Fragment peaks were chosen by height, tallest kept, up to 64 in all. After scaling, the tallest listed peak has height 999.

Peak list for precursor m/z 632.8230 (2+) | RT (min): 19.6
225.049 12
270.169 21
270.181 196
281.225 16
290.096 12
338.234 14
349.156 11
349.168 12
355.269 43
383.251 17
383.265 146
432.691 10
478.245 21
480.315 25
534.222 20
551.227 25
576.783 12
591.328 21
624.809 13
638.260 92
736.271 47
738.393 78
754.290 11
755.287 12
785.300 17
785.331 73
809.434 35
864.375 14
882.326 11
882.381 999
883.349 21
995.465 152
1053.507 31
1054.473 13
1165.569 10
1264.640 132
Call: VGLLPFSSDSDK
Probability correct: 99%
Monoisotopic mass: 1263.6347 Da | Mass error: -2.6 ppm | Matched intensity: 81% | Bonds covered: 7 of 11 | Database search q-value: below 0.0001 | From protein: Killer toxin-resistance protein 5 (KRE5, P22023) | Residues: 497-508 | Organism: Saccharomyces cerevisiae | Measured neutral mass: 1263.631 Da | Stretches of unproven order: G2-L3, S8-D9, S10-K12
Peak annotations: y3 349.17; y5 551.23; y6 638.26; y7 785.33; y8 882.38; y9 995.47; y11 1165.57; b3 270.18; b4 383.27; b5 480.32; y8-18 864.38; y8-18^2 432.69; a4 355.27; prec 1264.64; internal-SSD 290.10

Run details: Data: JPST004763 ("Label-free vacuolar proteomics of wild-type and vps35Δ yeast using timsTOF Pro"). Organism of origin: Saccharomyces cerevisiae. Experimental condition: strain: BY4741; material: isolated vacuoles; genotype: vps35 deletion; time: stationary phase. Proteolysis was carried out with trypsin. Instrument of acquisition: timsTOF Pro.